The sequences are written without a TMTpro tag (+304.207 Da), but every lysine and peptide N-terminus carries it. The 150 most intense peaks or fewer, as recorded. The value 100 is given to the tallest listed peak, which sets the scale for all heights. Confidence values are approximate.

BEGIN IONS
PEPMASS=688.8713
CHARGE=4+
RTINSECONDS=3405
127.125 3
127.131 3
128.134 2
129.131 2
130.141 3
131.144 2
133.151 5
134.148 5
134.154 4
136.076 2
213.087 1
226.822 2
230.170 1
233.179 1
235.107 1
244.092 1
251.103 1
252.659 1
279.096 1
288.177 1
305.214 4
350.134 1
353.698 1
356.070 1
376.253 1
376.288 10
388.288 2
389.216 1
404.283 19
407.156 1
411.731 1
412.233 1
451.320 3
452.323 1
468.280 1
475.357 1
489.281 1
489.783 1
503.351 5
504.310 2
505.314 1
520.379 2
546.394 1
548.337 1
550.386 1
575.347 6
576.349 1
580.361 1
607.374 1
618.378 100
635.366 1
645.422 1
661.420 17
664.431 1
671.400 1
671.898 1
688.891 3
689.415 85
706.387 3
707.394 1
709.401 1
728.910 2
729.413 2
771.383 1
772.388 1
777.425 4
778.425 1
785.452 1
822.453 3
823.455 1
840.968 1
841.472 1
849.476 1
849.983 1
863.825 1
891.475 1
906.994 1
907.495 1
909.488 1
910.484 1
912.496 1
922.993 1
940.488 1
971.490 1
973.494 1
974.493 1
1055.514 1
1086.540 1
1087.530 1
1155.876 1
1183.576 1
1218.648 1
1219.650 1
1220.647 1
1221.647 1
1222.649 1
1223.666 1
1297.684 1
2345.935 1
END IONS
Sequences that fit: {"AQAMAYDQIDKSP[Oxidation]EEK": "fairly confident"}
Modifications: oxidation on P13 | Elemental formula: C101[13C]21H197N23[15N]6O39S | Calculated mass: 2751.4571 Da | Mass error: -0.4 ppm | From protein: Elongation factor Tu (tuf, Q6MJ00) | Taxon: Bdellovibrio bacteriovorus | Order taken from the database: none
Peaks accounted for: y1 = 451.320; y2 = 580.361; y3 = 709.401; y4 = 822.453; y4 2+ = 411.731; y5 = 909.488; y6 2+ = 671.400; y7 2+ = 728.910; y8 2+ = 785.452; y9 2+ = 849.476; y10 2+ = 906.994; b1 = 376.253; b2 = 504.310; b3 = 575.347; b4 = 706.387; b5 = 777.425; b6 = 940.488; b7 = 1055.514; b8 = 1183.576; y5-H2O = 891.475; y9-NH3 2+ = 840.968; a6 = 912.496; Imm-Y = 136.076; whole tag = 305.214; tag reporter = 127.125; tag reporter = 127.131; tag reporter = 128.134; tag reporter = 129.131; tag reporter = 130.141; tag reporter = 131.144; tag reporter = 133.151; tag reporter = 134.148; tag reporter = 134.154; y4 2+ M+1 = 412.233; y1 M+1 = 452.323; b2 M+1 = 505.314; b3 M+1 = 576.349; y6 2+ M+1 = 671.898; b4 M+1 = 707.394; y7 2+ M+1 = 729.413; b5 M+1 = 778.425; y4 M+1 = 823.455; y9-NH3 2+ M+1 = 841.472; y9 2+ M+1 = 849.983; y10 2+ M+1 = 907.495; y5 M+1 = 910.484

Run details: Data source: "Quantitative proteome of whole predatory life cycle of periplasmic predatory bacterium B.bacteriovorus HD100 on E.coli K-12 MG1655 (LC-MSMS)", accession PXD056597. Source species: Bdellovibrio bacteriovorus HD100. Digest: trypsin. The peptides were measured on Orbitrap Fusion Lumos.